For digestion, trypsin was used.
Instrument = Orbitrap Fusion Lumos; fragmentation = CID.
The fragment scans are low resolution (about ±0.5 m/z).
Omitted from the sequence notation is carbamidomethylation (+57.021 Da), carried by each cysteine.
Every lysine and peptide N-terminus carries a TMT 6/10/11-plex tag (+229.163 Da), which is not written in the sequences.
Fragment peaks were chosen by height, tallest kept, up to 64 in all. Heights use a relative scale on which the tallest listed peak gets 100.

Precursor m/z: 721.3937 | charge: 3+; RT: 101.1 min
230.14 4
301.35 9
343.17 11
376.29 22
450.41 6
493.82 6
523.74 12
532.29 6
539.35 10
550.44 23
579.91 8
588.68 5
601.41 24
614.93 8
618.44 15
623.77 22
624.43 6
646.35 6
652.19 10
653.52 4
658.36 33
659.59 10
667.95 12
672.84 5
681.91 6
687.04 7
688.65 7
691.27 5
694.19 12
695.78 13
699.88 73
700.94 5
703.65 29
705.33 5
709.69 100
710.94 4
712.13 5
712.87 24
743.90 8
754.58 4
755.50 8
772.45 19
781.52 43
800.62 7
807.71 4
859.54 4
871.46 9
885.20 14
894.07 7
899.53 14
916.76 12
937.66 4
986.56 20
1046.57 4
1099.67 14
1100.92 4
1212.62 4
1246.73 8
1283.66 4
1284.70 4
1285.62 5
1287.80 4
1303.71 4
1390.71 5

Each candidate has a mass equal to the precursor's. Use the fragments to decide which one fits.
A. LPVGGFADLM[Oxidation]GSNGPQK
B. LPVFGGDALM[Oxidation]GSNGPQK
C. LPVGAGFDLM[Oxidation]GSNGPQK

LPVGGFADLM[Oxidation]GSNGPQK, choice A.

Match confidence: confident
Ions assigned:
301.35 → y3 2+
343.17 → b1
376.29 → y1
493.82 → b8 2+
523.74 → y8-NH3 2+ or y8-H2O 2+
532.29 → y8 2+
539.35 → b3
550.44 → b9 2+
579.91 → y9-H2O 2+
588.68 → y9 2+
601.41 → y3
614.93 → b10-H2O 2+
623.77 → b10 2+
646.35 → y10 2+
652.19 → b11 2+
653.52 → b5
658.36 → y4
672.84 → y11-H2O 2+
681.91 → y11 2+
687.04 → b12-H2O 2+
695.78 → b12 2+
743.90 → b13-H2O 2+
755.50 → y12 2+
772.45 → y5
781.52 → b14 2+
800.62 → b6
859.54 → y6
871.46 → b7
885.20 → b16-H2O 2+
894.07 → b16 2+
899.53 → y7-NH3
986.56 → b8
1046.57 → y8-NH3
1099.67 → b9
1246.73 → b10
1285.62 → b11-H2O
1303.71 → b11
1390.71 → b12